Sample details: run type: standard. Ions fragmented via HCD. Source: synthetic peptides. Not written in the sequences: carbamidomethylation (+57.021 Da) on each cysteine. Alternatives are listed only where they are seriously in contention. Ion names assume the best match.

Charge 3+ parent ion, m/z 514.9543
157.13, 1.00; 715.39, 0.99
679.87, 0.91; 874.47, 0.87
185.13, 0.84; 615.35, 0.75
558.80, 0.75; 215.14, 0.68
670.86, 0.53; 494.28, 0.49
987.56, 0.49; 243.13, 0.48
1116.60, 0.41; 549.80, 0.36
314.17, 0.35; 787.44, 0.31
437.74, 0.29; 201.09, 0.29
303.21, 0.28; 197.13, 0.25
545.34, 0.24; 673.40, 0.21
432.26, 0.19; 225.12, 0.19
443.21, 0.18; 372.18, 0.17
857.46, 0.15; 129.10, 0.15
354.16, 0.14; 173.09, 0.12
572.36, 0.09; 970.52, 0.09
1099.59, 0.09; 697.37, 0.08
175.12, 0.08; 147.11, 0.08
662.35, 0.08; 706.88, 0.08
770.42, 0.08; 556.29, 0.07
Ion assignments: a2 157.13 | y12++ 715.39 | y11++ 679.87 | y7 874.47 | b2 185.13 | y10++ 615.35 | y9++ 558.80 | internal EI-CO 215.14 | y11-H2O++ 670.86 | y8++ 494.28 | y8 987.56 | internal EI 243.13 | y9 1116.60 | y9-H2O++ 549.80 | b3 314.17 | y6 787.44 | y7++ 437.74 | internal AE 201.09 | y2 303.21 | y4 545.34 | y5 673.40 | y3 432.26 | internal EI-H2O 225.12 | internal AEIE 443.21 | internal EIE 372.18 | y1-H2O 129.10 | internal EIE-H2O 354.16 | internal AE-CO 173.09 | y1 147.11 | y12-NH3++ 706.88 | y6-NH3 770.42 | b5 556.29
Rank 1: LAEIELSNQLERK
Confidence: firm, 99%
Modified residues: none; Calculated monoisotopic mass: 1541.8413 Da; Observed mass: 1541.841 Da